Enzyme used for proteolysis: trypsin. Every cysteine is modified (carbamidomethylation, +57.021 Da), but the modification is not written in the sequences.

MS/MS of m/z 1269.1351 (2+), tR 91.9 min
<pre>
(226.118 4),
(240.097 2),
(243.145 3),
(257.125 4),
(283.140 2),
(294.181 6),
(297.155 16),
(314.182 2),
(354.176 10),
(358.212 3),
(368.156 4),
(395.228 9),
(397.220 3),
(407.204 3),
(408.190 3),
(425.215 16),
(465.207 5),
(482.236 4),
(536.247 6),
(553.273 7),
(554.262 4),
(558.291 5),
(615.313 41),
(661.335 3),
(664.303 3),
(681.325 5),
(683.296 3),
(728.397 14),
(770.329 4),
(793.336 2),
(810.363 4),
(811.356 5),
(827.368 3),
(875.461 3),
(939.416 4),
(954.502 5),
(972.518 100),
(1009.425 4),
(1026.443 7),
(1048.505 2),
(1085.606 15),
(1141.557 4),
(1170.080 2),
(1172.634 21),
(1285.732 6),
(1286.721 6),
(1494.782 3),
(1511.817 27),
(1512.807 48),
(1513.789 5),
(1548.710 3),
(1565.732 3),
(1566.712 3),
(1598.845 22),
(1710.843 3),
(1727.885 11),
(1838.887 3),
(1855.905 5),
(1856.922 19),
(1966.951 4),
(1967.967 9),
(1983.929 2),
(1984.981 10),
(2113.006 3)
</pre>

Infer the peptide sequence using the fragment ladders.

The 2+ precursor at m/z 1269.1351 corresponds to a neutral mass of 2536.256 Da.

Series: y; read from: C-terminus; start: water plus a proton (19.018):
y2 294.181: +275.163 = a gap that fits F + K (order open)
y3 395.228: +101.047 = T
y4 558.291: +163.063 = Y
y5 615.313: +57.022 = G
y6 728.397: +113.084 = L/I
y7 875.461: +147.064 = F
y8 972.518: +97.057 = P
y9 1085.606: +113.088 = L/I
y10 1172.634: +87.028 = S
y 1511.817: +339.183 = an unresolved gap
y 1598.845: +87.028 = S
y 1727.885: +129.040 = E
y 1856.922: +129.037 = E
y 1984.981: +128.059 = Q
Remaining mass between the last y ion and MH+: 552.28 = an unresolved gap

The b series is read from the N-terminus and starts from a proton (1.007):
b 257.125: +256.118 = tentatively Q + Q
b 354.176: +97.051 = P
b 425.215: +71.039 = A
b 553.273: +128.058 = Q
b 681.325: +128.052 = Q
b 939.416: +258.091 = tentatively E + E
b 1026.443: +87.027 = S
b 1565.732: +539.289 = an unresolved gap

Combined: [256.118 Da]PAQQEES[339.183 Da]SLPFLGYT[275.163 Da]. These steps give only the mass of each gap. Mass does not tell L from I, so L stands for either.

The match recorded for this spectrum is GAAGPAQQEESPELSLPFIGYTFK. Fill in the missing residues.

256.118 = GAAG (calculated 256.117)
339.183 = PEL (calculated 339.179)
275.163 = FK (calculated 275.163)
The whole peptide comes to 2536.249 Da, against 2536.256 measured.

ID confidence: 99%
Assignments:
972.52: y8
615.31: y5
1511.82: y13
1598.85: y14
1172.63: y10
1856.92: y16
297.16: PAQ internal
425.22: b6
1085.61: y9
728.40: y6
1727.89: y15
1984.98: y17
354.18: b5
395.23: y3
1967.97: y17-17
553.27: b7
1026.44: b11
536.25: b7-17
294.18: y2
681.33: b8
558.29: y4
954.50: y8-18
939.42: b10
226.12: AGP internal
1009.43: b11-17
257.13: b4
407.20: b6-18
1548.71: b16-17
664.30: b8-17
875.46: y7
683.30: PAQQEE internal
358.21: LPF internal
1494.78: y13-17
1565.73: b16
397.22: a6
1048.51: y18-17(2+)